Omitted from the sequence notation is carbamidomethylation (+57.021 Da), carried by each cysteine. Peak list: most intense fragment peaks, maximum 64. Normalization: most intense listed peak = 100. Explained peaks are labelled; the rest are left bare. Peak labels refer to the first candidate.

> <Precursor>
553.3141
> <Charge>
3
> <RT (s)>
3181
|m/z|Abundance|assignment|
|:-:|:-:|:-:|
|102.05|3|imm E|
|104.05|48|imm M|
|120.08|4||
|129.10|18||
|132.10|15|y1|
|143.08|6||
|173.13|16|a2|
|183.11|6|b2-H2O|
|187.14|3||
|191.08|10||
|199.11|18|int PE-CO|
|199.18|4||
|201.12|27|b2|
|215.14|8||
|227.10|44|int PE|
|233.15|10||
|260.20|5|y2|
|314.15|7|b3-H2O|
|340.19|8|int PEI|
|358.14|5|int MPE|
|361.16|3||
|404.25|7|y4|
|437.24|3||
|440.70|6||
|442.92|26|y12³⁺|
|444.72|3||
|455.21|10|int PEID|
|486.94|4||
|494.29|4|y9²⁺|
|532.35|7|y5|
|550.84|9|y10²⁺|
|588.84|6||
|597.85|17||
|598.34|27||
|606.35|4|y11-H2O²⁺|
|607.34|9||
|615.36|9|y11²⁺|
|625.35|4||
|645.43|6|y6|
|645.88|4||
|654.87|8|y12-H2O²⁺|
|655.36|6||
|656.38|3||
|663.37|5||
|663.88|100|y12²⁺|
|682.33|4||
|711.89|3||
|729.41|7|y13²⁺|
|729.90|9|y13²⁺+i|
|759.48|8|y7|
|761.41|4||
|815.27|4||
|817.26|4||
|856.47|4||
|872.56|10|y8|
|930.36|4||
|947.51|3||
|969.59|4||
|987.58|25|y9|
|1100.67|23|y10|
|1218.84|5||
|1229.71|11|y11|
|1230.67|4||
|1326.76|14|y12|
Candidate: ISMPEIDLNLKGSKL
Reliability: 90%
PTMs: none
Formula: C73H128N18O23S
Monoisotopic mass: 1656.9120 Da
Bonds covered: 12 of 14
Residues whose order the peaks leave open: I1-S2, G12-S13

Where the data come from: Species of origin: Homo sapiens. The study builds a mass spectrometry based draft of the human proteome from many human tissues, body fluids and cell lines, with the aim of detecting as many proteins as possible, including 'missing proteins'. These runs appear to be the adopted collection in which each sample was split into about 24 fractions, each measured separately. Acquired with HCD fragmentation.